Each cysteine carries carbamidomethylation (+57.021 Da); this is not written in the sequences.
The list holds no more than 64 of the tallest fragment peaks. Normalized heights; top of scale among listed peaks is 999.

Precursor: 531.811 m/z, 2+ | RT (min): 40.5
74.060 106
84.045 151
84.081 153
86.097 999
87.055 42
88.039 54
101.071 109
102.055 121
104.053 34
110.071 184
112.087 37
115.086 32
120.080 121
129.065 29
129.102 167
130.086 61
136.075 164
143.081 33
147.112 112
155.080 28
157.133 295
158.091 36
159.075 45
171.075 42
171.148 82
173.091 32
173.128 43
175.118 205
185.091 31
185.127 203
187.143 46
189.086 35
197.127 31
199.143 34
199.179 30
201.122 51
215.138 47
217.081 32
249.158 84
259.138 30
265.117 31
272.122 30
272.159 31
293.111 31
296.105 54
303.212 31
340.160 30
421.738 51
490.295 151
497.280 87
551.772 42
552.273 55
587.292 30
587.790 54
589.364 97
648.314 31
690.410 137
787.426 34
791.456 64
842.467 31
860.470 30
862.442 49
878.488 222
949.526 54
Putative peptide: LASTTVTLTR (firm)
Modified residues: none | Chemical formula: C45H83N13O16 | Intensity explained: 53% | Backbone bonds with an ion: 7 of 9 | Source protein: NTR domain-containing protein (LOC115576906, A0A671YCB2) | Position in protein: 66-75 | Organism: Sparus aurata | Order not shown by the fragments: T7-T9
Fragment assignments: 74.060: imm T, 86.097: imm L/I, 112.087: imm R-17, 157.133: a2, 158.091: y1-17, 159.075: AS internal, 171.075: ST-18 internal, 173.128: TV-28 internal, 175.118: y1, 185.127: b2, 187.143: TL-28 internal, 189.086: ST internal, 197.127: TL-18 internal, 201.122: TV internal, 215.138: TL internal, 259.138: y2-17, 272.159: b3, 490.295: y4, 589.364: y5, 690.410: y6, 791.456: y7, 878.488: y8, 949.526: y9

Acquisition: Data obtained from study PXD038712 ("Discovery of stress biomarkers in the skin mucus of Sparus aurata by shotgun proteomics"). The sample was taken from Sparus aurata. Sample conditions: material: skin mucus; treatment: hypoxia. Digestion was done with trypsin. The measurements were made on Q Exactive.